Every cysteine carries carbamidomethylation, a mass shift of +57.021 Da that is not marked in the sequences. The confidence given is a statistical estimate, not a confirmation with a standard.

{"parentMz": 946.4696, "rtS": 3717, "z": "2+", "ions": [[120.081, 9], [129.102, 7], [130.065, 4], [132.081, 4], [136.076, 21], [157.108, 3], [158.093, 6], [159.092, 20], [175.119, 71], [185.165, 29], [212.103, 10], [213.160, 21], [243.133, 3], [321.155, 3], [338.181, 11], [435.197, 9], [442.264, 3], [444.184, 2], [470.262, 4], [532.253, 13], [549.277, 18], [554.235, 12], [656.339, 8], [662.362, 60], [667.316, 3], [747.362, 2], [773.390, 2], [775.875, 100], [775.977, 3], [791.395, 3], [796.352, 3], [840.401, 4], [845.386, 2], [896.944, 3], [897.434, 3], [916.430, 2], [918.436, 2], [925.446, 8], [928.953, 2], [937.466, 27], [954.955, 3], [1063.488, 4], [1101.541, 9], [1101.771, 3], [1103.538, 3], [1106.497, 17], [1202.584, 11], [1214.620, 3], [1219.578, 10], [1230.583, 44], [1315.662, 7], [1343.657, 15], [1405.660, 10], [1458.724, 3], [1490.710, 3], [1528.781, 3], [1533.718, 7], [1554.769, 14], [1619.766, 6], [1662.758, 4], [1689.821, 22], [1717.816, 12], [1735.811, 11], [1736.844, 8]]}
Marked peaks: no assignments
Top candidate: no reliable match

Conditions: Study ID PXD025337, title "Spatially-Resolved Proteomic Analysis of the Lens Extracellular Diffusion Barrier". Species sampled: Bos taurus. Conditions of this sample: material: lens cortex (laser capture microdissected). The peptides come from proteins digested with trypsin. The mass spectrometer used was Q Exactive Plus, with HCD as the fragmentation method.